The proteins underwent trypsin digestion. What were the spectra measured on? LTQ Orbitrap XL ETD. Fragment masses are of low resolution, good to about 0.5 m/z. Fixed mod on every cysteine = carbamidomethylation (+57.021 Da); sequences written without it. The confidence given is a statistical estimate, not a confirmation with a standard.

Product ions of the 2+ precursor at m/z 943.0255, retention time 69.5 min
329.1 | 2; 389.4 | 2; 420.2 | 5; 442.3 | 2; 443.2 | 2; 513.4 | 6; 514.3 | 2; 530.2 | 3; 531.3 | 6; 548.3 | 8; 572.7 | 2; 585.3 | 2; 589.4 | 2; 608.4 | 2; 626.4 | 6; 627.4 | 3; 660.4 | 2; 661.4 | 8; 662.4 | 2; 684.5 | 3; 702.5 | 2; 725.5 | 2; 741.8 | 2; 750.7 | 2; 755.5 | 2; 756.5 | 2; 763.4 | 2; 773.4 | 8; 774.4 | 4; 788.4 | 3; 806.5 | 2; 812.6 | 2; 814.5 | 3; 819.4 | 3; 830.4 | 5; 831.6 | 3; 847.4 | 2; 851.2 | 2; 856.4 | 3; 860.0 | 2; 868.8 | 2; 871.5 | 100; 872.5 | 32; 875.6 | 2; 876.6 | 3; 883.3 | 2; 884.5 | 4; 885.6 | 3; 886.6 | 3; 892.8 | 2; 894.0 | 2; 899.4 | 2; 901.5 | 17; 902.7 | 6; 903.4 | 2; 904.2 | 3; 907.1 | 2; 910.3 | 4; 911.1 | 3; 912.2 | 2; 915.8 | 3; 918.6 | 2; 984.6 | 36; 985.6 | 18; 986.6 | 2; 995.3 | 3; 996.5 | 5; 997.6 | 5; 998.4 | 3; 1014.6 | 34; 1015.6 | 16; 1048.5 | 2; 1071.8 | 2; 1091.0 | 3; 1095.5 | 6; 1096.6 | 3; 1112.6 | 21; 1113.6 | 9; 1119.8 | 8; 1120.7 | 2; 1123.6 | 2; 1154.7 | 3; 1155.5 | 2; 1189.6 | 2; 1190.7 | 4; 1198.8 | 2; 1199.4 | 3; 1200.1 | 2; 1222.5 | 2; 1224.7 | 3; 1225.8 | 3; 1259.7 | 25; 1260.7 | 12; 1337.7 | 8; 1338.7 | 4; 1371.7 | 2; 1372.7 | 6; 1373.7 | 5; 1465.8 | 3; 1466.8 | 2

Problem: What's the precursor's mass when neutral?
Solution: From (m/z − 1.00728) × 2 we get 1884.036 Da.

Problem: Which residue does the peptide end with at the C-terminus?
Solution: Lysine (K).

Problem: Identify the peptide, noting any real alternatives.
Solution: AIAEQLFQLPLIQSGEK (very high, 99%)

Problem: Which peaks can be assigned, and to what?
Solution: y4 420.2; b5 513.4; b5 iso1 514.3; y5-H2O 530.2; y5-NH3 531.3; y5 548.3; b6 626.4; b6 iso1 627.4; y6 661.4; y6 iso1 662.4; b7-H2O 755.5; b7 773.4; y7 774.4; y8 871.5; y8 iso1 872.5; b8-NH3 884.5; b8-NH3 iso1 885.6; b8 901.5; b8 iso1 902.7; y9 984.6; y9 iso1 985.6; b9-H2O 996.5; b9 1014.6; b9 iso1 1015.6; y10 1112.6; y10 iso1 1113.6; b11 1224.7; b11 iso1 1225.8; y11 1259.7; y11 iso1 1260.7; b12 1337.7; b12 iso1 1338.7; y12 1372.7; y12 iso1 1373.7; b13 1465.8; b13 iso1 1466.8

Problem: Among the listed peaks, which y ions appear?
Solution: y4, y5, y6, y7, y8, y9, y10, y11 and y12.

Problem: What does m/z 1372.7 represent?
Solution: What appears at m/z 1372.7 is y12, namely the last 12 residues (LFQLPLIQSGEK), charge 1+.

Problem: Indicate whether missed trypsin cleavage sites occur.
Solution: No, none.

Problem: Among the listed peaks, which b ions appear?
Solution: b5, b6, b7, b8, b9, b11, b12 and b13.